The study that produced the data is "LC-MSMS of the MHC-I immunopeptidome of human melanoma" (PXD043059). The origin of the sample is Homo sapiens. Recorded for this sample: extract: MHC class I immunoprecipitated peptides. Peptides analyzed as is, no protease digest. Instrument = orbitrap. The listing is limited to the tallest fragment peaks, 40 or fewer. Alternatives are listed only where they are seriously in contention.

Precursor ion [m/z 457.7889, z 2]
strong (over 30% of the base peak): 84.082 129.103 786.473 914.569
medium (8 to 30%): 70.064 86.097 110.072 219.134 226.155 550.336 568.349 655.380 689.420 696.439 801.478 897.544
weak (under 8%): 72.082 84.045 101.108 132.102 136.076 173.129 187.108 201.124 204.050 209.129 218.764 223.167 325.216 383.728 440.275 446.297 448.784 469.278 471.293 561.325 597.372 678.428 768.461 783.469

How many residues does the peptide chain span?
A total of 8 residues.

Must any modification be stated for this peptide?
None.

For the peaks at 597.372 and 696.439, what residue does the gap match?
The separation is 99.067, consistent with valine (V) at residue mass 99.068.

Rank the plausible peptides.
KPKDKVSL
Assignment confidence: confident

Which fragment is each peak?
y1+ = 132.102; y2+ = 219.134; y4+ = 446.297; y5+ = 561.325; y6+ = 689.420; y7+ = 786.473; b2+ = 226.155; b4+ = 469.278; b5+ = 597.372; b6+ = 696.439; b7+ = 783.469; y2-H2O+ = 201.124; y7-H2O+ = 768.461; b2-NH3+ = 209.129; b6-H2O+ = 678.428; b7-NH3++ = 383.728; a1+ = 101.108; p-H2O++ = 448.784; p+ = 914.569; int. KDKV = 471.293; int. PKDKV = 568.349; int. PKDKVS = 655.380; P immonium = 70.064; V immonium = 72.082; K-NH3 immonium = 84.082; L/I immonium = 86.097

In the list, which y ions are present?
y1, y2, y4, y5, y6 and y7.